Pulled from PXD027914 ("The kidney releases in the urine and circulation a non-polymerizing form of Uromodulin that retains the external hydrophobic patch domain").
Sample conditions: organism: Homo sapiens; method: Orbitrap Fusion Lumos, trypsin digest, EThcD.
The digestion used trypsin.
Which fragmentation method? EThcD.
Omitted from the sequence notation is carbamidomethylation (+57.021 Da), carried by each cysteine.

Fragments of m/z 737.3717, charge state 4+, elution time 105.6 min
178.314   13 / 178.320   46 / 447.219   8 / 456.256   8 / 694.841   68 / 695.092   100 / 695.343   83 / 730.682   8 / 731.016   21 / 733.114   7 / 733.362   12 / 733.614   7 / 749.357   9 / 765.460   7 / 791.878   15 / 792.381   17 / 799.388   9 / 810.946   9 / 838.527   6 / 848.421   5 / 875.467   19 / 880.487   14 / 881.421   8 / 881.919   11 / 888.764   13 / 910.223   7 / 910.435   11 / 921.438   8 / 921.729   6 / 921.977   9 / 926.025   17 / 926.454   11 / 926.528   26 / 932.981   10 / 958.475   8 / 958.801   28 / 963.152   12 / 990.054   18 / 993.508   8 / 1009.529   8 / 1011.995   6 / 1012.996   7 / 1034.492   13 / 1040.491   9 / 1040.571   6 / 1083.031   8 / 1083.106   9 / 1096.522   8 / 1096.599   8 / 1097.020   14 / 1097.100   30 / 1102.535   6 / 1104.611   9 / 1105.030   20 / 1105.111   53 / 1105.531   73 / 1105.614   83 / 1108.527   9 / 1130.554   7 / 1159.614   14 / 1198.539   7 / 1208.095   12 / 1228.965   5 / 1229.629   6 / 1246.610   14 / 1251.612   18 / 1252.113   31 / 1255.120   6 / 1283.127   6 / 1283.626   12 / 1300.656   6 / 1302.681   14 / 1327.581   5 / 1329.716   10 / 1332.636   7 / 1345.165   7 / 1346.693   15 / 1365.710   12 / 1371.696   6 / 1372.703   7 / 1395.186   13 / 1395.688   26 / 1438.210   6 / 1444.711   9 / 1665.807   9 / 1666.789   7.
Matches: {"GLPNGLPVDEWGIRVEDCHPVGSSVTR": "50%", "GIPNGLPVDEWGIRVEDCHPVGSSVTR": "50%"}
The I/L forms fit the peaks equally well.
Observed mass: 2945.458 Da
Matched peaks, assuming the first:
695.34  y18+++
1283.13  y23++
694.84  y25++++ +PN
1198.54  z11
1327.58  z12 +E
791.88  z14++ +RV
848.42  z15++ +I
1034.49  z18++ +EWG
1246.61  z22++
958.48  z26+++
456.26  c5
765.46  c8 +LPV
880.49  c9 +D
1009.53  c10 +E
1365.71  c13 +WGI
810.95  c15++ +RV
875.47  c16++ +E
932.98  c17++ +D
1013.00  c18++ +C
1208.10  c22++
1251.61  c23++ +S
1395.19  c26++ +SVT
733.11  p-NH3++++
695.09  y25++++ 13C
733.36  p-NH3++++ 13C
733.61  p-NH3++++ 13C2
792.38  z14++ 13C
1252.11  c23++ 13C
1283.63  y23++ 13C
1395.69  c26++ 13C